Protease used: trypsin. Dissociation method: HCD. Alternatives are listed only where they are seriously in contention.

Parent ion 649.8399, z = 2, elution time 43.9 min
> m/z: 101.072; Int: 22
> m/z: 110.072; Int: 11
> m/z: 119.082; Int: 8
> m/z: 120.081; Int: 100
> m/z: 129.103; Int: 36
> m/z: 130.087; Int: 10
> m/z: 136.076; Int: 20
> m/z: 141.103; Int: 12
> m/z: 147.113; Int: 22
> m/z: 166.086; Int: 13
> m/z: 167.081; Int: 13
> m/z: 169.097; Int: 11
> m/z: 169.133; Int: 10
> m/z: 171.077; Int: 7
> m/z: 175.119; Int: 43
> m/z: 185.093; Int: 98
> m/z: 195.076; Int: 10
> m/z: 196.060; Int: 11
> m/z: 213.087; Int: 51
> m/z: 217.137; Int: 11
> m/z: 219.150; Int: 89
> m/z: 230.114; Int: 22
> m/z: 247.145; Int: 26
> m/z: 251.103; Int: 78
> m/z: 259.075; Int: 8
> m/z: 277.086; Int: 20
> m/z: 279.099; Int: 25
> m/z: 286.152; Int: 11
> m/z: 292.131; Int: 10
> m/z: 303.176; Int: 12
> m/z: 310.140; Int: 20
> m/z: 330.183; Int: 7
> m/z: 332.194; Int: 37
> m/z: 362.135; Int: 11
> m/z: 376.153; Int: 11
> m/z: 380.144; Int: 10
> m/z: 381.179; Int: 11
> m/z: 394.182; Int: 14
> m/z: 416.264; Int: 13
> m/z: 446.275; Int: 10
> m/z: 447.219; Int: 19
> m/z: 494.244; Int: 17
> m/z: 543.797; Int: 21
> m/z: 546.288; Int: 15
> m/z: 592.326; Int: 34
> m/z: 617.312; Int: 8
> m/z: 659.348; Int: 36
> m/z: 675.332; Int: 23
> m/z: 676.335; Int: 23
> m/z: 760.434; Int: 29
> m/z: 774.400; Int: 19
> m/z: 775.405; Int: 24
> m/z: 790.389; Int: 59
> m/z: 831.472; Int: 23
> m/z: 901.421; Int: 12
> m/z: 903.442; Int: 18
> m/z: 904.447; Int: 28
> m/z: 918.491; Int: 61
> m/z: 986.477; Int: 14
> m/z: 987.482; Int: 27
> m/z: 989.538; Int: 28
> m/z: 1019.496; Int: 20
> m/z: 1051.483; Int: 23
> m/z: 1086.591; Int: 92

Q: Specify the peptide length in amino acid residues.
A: The peptide is 13 residues long.

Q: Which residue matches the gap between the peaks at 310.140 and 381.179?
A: Gap 71.039: alanine (A), residue mass 71.037.

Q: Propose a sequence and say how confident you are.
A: DPPASASQVTGIR (0.99)

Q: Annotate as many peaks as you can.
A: 175.119 [y1+ +R], 446.275 [y4+ +TGI], 760.434 [y7+ +SQV], 831.472 [y8+ +A], 989.538 [y10+ +AS], 1086.591 [y11+ +P], 543.797 [y11++], 592.326 [y12++ +P], 213.087 [b2+ +DP], 310.140 [b3+ +P], 381.179 [b4+ +A], 195.076 [b2-H2O+], 292.131 [b3-H2O+], 185.093 [a2+], 230.114 [ASA internal], 101.072 [Q immonium]
Likely interfering peptide: FVM(+15.99)EVEVDGQK (2+), giving 147.113 [y1+], 247.145 [b2+], 332.194 [y3+], 394.182 [b3+], 447.219 [y4+], 546.288 [y5+], 675.332 [y6+], 774.400 [y7+], 903.442 [y8+]